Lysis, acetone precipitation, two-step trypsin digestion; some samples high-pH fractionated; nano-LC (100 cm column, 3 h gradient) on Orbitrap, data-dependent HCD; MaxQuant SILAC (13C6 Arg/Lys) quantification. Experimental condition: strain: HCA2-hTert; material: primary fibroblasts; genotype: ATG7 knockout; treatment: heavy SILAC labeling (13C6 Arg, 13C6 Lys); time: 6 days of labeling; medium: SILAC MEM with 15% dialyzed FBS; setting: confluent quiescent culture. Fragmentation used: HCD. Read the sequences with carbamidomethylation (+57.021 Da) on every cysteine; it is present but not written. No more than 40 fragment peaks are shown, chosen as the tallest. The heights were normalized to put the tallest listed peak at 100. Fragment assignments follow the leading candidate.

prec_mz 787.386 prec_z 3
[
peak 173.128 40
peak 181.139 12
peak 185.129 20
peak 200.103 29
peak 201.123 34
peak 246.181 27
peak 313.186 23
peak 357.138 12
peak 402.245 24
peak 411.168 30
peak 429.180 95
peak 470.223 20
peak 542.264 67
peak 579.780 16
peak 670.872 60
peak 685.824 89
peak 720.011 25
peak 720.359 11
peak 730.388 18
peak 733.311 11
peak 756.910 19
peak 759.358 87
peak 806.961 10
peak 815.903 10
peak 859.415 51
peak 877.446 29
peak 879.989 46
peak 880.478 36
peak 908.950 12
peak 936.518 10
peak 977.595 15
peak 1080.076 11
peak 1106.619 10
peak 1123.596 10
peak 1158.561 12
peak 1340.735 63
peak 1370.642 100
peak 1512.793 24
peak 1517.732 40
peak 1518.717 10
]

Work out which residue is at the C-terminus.
R, arginine.

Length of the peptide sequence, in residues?
21 amino acid residues.

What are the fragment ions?
402.245 y3
730.388 y6
877.446 y7
1158.561 y10
579.780 y10(2+)
1370.642 y12
685.824 y12(2+)
759.358 y13(2+)
859.415 y15(2+)
908.950 y16(2+)
185.129 b2
313.186 b3
173.128 internal SI-CO
200.103 internal AQ
201.123 internal SI
357.138 internal PDSG

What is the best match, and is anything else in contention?
IAQACVSIFPDSGHFNVDNIR
Match confidence: 99%

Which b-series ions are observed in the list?
b2 and b3.

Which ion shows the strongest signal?
Assignment for m/z 1370.642: y12, i.e. the last 12 residues (PDSGHFNVDNIR), charge 1+.